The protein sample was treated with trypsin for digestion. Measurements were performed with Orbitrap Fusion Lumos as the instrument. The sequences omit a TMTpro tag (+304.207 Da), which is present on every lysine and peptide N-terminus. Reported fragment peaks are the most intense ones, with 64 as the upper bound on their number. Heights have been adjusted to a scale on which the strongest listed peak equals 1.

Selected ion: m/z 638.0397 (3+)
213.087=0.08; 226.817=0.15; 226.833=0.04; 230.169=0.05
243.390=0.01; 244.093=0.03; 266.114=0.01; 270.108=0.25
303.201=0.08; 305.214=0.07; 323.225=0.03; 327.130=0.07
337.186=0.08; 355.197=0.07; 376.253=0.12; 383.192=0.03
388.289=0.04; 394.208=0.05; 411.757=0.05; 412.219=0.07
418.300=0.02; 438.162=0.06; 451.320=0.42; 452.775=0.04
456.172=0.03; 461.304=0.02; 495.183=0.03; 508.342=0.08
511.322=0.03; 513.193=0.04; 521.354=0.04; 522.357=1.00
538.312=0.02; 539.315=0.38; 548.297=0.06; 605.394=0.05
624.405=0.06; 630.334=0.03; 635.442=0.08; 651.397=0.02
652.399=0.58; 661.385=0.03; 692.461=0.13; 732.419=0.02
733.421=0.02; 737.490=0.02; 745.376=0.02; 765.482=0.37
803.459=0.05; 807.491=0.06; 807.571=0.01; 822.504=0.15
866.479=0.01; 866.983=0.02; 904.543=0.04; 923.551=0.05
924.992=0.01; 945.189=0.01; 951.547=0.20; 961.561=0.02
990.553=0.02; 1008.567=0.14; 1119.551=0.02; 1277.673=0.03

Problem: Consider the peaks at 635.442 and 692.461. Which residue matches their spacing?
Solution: gap=57.019; residue=glycine (G); residue mass=57.021

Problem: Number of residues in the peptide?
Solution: 13 amino acid residues.

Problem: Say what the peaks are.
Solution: 213.087 = int PD, 244.093 = int GEG, 270.108 = int GPD, 305.214 = whole tag, 327.130 = int GPDG, 376.253 = b1, 383.192 = int PDGI, 451.320 = y1, 452.775 = y6^2, 511.322 = a2, 522.357 = y2, 539.315 = b2, 624.405 = a3, 635.442 = y3, 652.399 = b3, 692.461 = y4, 737.490 = a4, 765.482 = b4, 807.491 = y5, 822.504 = b5, 904.543 = y6, 923.551 = a6, 951.547 = b6, 961.561 = y7, 990.553 = b7-H2O, 1008.567 = b7, 1277.673 = b10

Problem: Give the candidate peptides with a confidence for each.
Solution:
* AYILGEGPDGIAK [99%]